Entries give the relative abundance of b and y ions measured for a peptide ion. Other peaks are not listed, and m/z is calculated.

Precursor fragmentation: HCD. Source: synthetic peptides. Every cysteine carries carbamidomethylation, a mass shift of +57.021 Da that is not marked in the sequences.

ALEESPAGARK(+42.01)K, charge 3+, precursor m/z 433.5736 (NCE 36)
147.113 (3) = y1
185.128 (25) = b2
301.193 (6) = y5^2+
317.218 (4) = y2
336.711 (15) = y6^2+
385.238 (100) = y7^2+
428.754 (32) = y8^2+
493.275 (4) = y9^2+
557.796 (6) = y10^2+
601.378 (65) = y5
672.415 (63) = y6
769.468 (64) = y7
856.500 (27) = y8
985.543 (4) = y9

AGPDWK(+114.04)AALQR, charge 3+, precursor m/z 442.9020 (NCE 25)
129.066 (14) = b2
175.119 (9) = y1
208.634 (6) = y3^2+
226.119 (1) = b3
244.153 (7) = y4^2+
279.672 (3) = y5^2+
303.178 (27) = y2
341.146 (9) = b4
400.741 (18) = y6^2+
416.262 (65) = y3
420.704 (5) = b7^2+
487.299 (78) = y4
493.780 (15) = y7^2+
527.225 (18) = b5
551.294 (5) = y8^2+
558.336 (100) = y5
599.820 (57) = y9^2+
628.331 (34) = y10^2+
769.363 (12) = b6
800.474 (5) = y6
840.400 (7) = b7
911.437 (4) = b8
986.553 (2) = y7
1101.580 (2) = y8

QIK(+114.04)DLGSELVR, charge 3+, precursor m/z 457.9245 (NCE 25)
175.119 (21) = y1
194.139 (2) = y3^2+
242.150 (4) = b2
258.661 (3) = y4^2+
274.187 (31) = y2
302.177 (20) = y5^2+
330.687 (5) = y6^2+
356.703 (3) = b5^2+
387.271 (73) = y3
493.251 (2) = b8^2+
516.314 (69) = y4
565.812 (34) = y9^2+
599.315 (2) = b4
603.346 (67) = y5
622.354 (7) = y10^2+
660.367 (100) = y6
712.399 (2) = b5
769.420 (3) = b6
773.452 (8) = y7
888.479 (5) = y8

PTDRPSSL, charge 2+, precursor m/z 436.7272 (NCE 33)
132.102 (20) = y1
199.108 (5) = b2
219.134 (5) = y2
306.166 (12) = y3
327.664 (6) = b6^2+
371.180 (3) = b7^2+
403.219 (5) = y4
470.236 (3) = b4
559.320 (13) = y5
654.321 (4) = b6
674.347 (31) = y6
741.353 (6) = b7
775.394 (100) = y7

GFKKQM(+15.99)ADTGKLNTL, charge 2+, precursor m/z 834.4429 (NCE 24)
233.150 (6) = y2
333.192 (6) = b3
347.193 (6) = y3
460.277 (6) = y4
461.287 (22) = b4
588.372 (6) = y5
589.346 (12) = b5
604.808 (16) = b11^2+
645.393 (9) = y6
661.350 (44) = b12^2+
668.350 (19) = y12^2+
718.372 (84) = b13^2+
732.398 (31) = y13^2+
736.381 (16) = b6
746.441 (53) = y7
768.896 (100) = b14^2+
807.418 (6) = b7
861.468 (12) = y8
922.445 (38) = b8
932.505 (16) = y9
1023.493 (3) = b9
1079.540 (6) = y10
1207.599 (22) = y11
1208.609 (25) = b11
1321.693 (9) = b12
1335.694 (16) = y12

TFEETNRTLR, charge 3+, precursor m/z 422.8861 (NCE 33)
175.119 (29) = y1
249.123 (10) = b2
288.203 (3) = y2
330.201 (2) = y5^2+
380.725 (14) = y6^2+
389.251 (6) = y3
445.246 (26) = y7^2+
509.767 (100) = y8^2+
583.302 (43) = y9^2+

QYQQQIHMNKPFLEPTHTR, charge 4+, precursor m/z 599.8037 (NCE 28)
175.119 (13) = y1
207.116 (3) = y3^2+
292.129 (13) = b2
306.167 (32) = y5^2+
413.226 (11) = y3
500.764 (5) = y8^2+
514.273 (11) = y4
515.254 (5) = b12^3+
529.248 (3) = b8^2+
536.609 (16) = y13^3+
548.246 (3) = b4
549.291 (21) = y9^2+
574.303 (13) = y14^3+
611.326 (100) = y5
613.338 (11) = y10^2+
616.989 (11) = y15^3+
659.676 (16) = y16^3+
670.359 (11) = y11^2+
702.362 (21) = y17^3+
735.880 (8) = y12^2+
740.369 (21) = y6
741.365 (5) = b18^3+
756.716 (11) = y18^3+
804.409 (18) = y13^2+
853.453 (11) = y7
1097.574 (5) = y9

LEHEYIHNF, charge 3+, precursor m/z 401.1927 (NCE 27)
166.086 (38) = y1
190.600 (4) = b3^2+
243.134 (9) = b2
255.121 (5) = b4^2+
280.129 (35) = y2
336.653 (2) = b5^2+
347.171 (2) = y5^2+
380.193 (30) = b3
417.188 (49) = y3
461.725 (38) = b7^2+
480.222 (48) = y7^2+
509.235 (17) = b4
518.746 (21) = b8^2+
530.272 (26) = y4
544.743 (100) = y8^2+
672.299 (48) = b5
693.336 (20) = y5
785.383 (37) = b6
822.378 (37) = y6

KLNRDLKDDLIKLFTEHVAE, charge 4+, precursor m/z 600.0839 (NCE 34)
148.060 (100) = y1
219.098 (41) = y2
242.186 (16) = b2
314.182 (2) = b5^2+
318.166 (2) = y3
356.229 (2) = b3
416.695 (2) = y7^2+
434.772 (14) = b7^2+
455.225 (6) = y4
473.237 (1) = y8^2+
484.956 (2) = b12^3+
492.285 (8) = b8^2+
522.651 (12) = b13^3+
537.285 (5) = y9^2+
549.799 (20) = b9^2+
571.673 (4) = b14^3+
590.993 (6) = y15^3+
605.356 (5) = b15^3+
606.341 (40) = b10^2+
627.357 (31) = b5
648.370 (19) = b16^3+
650.369 (2) = y11^2+
662.883 (45) = b11^2+
681.369 (4) = y17^3+
685.315 (6) = y6
694.057 (54) = b17^3+
707.882 (2) = y12^2+
726.930 (9) = b12^2+
727.079 (9) = b18^3+
740.441 (8) = b6
757.078 (5) = y19^3+
765.396 (5) = y13^2+
783.472 (5) = b13^2+
832.384 (14) = y7
868.536 (2) = b7
907.530 (2) = b15^2+
945.468 (6) = y8
972.052 (11) = b16^2+
1073.563 (2) = y9

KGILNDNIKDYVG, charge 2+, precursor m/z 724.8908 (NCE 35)
175.108 (28) = y2
186.124 (20) = b2
299.208 (47) = b3
338.171 (3) = y3
412.292 (38) = b4
498.795 (3) = b9^2+
526.335 (10) = b5
556.309 (100) = b10^2+
581.293 (18) = y5
637.841 (28) = b11^2+
641.362 (25) = b6
687.375 (3) = b12^2+
694.377 (3) = y6
755.405 (33) = b7
868.489 (52) = b8
996.584 (10) = b9
1037.490 (2) = y9
1111.611 (12) = b10

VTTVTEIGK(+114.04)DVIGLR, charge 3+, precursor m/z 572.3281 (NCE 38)
175.119 (17) = y1
201.123 (50) = b2
288.203 (3) = y2
302.171 (9) = b3
345.224 (50) = y3
457.775 (7) = y7^2+
458.309 (45) = y4
486.285 (5) = y8^2+
542.827 (8) = y9^2+
557.377 (35) = y5
629.338 (3) = b11^2+
657.872 (8) = y11^2+
672.404 (69) = y6
914.542 (21) = y7
971.563 (100) = y8
1084.647 (38) = y9
1213.690 (21) = y10
1314.738 (25) = y11

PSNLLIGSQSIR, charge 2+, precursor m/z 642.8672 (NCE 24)
175.119 (7) = y1
185.092 (7) = b2
288.203 (1) = y2
299.135 (16) = b3
375.235 (4) = y3
412.219 (36) = b4
503.294 (4) = y4
525.303 (45) = b5
590.326 (13) = y5
638.387 (32) = b6
647.347 (100) = y6
695.409 (4) = b7
760.431 (82) = y7
873.515 (50) = y8
986.599 (10) = y9
1100.642 (11) = y10
1187.674 (7) = y11

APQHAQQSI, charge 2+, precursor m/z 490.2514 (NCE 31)
132.102 (72) = y1
169.097 (8) = b2
219.134 (100) = y2
317.159 (39) = b6^2+
381.188 (20) = b7^2+
434.215 (49) = b4
505.252 (45) = b5
633.310 (100) = b6
761.369 (63) = b7
848.401 (14) = b8